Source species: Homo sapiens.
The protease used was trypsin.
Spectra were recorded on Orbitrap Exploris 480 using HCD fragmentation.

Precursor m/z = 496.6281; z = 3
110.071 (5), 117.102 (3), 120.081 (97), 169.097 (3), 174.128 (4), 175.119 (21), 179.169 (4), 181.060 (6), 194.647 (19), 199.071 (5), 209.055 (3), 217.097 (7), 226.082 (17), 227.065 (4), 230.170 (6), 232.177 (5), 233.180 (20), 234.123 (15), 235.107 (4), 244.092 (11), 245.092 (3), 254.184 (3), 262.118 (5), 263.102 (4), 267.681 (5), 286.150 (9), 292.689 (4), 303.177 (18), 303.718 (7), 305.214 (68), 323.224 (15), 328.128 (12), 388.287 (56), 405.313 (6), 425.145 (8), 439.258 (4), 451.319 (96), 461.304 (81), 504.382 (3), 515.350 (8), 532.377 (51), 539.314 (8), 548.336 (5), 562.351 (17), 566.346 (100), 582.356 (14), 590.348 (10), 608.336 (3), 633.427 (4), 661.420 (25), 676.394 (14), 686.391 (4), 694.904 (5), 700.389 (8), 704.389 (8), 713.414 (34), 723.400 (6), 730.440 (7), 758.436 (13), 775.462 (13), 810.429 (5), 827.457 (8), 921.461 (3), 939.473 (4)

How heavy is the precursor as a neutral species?
Using (m/z − 1.00728) × 3, the mass is 1486.862 Da.

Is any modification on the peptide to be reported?
Affirmative: a TMTpro tag on K2 and a TMTpro tag on K7.

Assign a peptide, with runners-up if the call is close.
VK[TMTpro]ENFDK[TMTpro] (confident, 99%)

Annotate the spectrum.
120.081 imm(F), 226.082 int(EN-H2O), 234.123 int(NF-CO), 235.107 int(FD-CO), 244.092 int(EN), 262.118 int(NF), 263.102 int(FD), 305.214 whole tag, 451.319 y1, 504.382 a2, 515.350 b2-NH3, 532.377 b2, 548.336 y2-H2O, 562.351 int(K[TMTpro]E), 566.346 y2, 633.427 a3, 661.420 b3, 676.394 int(K[TMTpro]EN), 686.391 y6-NH3²⁺, 694.904 y6²⁺, 713.414 y3, 758.436 b4-NH3, 775.462 b4, 810.429 y4-NH3, 827.457 y4, 939.473 y5-NH3

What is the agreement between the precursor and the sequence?
The calculated m/z equals 496.6286; accordingly, the error equals -1.1 ppm.